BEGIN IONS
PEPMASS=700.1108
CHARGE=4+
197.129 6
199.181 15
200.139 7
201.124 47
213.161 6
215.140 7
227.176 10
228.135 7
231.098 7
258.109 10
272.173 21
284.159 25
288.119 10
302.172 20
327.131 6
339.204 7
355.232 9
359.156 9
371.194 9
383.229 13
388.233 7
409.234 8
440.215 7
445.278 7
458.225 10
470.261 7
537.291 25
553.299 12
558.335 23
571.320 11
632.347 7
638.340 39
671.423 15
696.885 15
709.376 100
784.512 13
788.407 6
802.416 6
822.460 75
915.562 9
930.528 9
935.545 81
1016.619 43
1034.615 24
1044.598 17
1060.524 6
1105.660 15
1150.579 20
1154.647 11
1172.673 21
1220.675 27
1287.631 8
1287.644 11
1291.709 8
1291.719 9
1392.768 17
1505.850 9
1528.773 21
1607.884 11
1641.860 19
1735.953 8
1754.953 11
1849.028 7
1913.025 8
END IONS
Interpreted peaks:
272.173: y2
409.234: y3
537.291: y5
638.340: y6
709.376: y7
822.460: y8
935.545: y9
1034.615: y10
1105.660: y11
1220.675: y12
1291.709: y13
1392.768: y14
696.885: y14 2+
1505.850: y15
1735.953: y17
201.124: b2
302.172: b3
284.159: b3-H2O
383.229: b4-H2O
197.129: internal TL-H2O
199.181: internal LI-CO
213.161: internal VL
215.140: internal TL
227.176: internal LI
231.098: internal TE
258.109: internal ADA
288.119: internal GTE
359.156: internal TADA
What it could be:
  TVTVTSADGTEETLTADAVLIATGAHPR (confidence 99%)
Intensity explained: 61%
Bond coverage: 16 of 27
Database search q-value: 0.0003
Precursor neutral mass: 2796.414 Da

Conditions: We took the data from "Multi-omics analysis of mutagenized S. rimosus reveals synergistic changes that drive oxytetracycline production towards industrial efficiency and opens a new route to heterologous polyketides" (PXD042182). organism=Streptomyces rimosus subsp. rimosus. The sample: material: cells. Proteolytic enzyme: trypsin. Instrument for these spectra: Q Exactive HF. Fragments with a clear isotope pattern were recalculated as singly charged ions.